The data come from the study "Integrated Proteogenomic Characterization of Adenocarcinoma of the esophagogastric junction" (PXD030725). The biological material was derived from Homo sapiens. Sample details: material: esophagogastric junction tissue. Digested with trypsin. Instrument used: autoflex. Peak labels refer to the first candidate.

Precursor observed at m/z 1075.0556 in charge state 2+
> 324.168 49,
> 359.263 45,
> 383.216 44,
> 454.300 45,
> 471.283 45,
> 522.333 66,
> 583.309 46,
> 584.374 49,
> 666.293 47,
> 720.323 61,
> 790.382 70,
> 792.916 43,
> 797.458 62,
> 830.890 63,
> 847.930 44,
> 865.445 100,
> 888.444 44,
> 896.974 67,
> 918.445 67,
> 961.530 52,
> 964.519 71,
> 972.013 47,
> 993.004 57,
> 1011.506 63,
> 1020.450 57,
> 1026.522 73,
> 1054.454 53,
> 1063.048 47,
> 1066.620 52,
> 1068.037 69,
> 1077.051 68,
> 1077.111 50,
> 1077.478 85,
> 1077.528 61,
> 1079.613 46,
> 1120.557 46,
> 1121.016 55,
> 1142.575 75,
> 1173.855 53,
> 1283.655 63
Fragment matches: {"383.216": "y3", "918.445": "y16^2", "1011.506": "b9"}
Plausible peptides:
* SLLHMISNDIGQLAC(+57.02)LHAR (60%)